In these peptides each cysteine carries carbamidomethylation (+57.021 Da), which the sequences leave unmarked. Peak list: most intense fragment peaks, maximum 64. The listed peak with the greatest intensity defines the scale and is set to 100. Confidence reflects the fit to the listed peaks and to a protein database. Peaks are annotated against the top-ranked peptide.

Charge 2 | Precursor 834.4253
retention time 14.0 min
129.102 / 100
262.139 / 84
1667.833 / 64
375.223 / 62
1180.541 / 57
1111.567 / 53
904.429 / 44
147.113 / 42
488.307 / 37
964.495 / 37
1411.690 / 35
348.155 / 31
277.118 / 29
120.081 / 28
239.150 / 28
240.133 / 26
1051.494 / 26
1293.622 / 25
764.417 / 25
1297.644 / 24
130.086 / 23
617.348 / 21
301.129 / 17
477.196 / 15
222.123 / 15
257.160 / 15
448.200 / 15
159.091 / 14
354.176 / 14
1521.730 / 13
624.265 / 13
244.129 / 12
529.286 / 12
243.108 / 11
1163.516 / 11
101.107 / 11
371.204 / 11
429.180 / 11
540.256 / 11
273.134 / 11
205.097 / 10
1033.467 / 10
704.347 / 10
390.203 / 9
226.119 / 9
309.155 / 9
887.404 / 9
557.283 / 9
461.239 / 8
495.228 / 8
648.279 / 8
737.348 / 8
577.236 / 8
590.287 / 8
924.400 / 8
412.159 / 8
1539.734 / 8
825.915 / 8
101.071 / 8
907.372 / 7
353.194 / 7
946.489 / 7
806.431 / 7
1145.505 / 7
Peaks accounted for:
imm(Q) 101.071
a1 101.107
imm(F) 120.081
y1-H2O 129.102
y1-NH3 130.086
y1 147.113
imm(W) 159.091
b2-H2O 239.150
b2-NH3 240.133
internal-QN 243.108
y2-H2O 244.129
b2 257.160
y2 262.139
internal-NW-CO 273.134
internal-FE 277.118
internal-NW 301.129
internal-FEA 348.155
b3-H2O 353.194
b3-NH3 354.176
b3 371.204
y3 375.223
internal-FEI 390.203
internal-NWF 448.200
internal-AFEI 461.239
internal-EAFE 477.196
y4 488.307
a4 529.286
b4-NH3 540.256
b4 557.283
internal-NWFE 577.236
y5 617.348
b5 704.347
y6 764.417
prec-NH3++ 825.915
b7-NH3 887.404
b7 904.429
y8-H2O 946.489
y8 964.495
b8 1051.494
y9 1111.567
b9-NH3 1163.516
b9 1180.541
b10 1293.622
y10 1297.644
y11 1411.690
b12 1521.730
y12 1539.734
prec 1667.833
Likeliest peptide: KQNWFEAFEILDK, near certain
Intensity explained: 89% | Bonds covered: 11 of 12 | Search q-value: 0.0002 | Order not shown by the fragments: E6-A7

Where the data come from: The peptides result from digestion with trypsin. Instrument of acquisition: Orbitrap Fusion Lumos.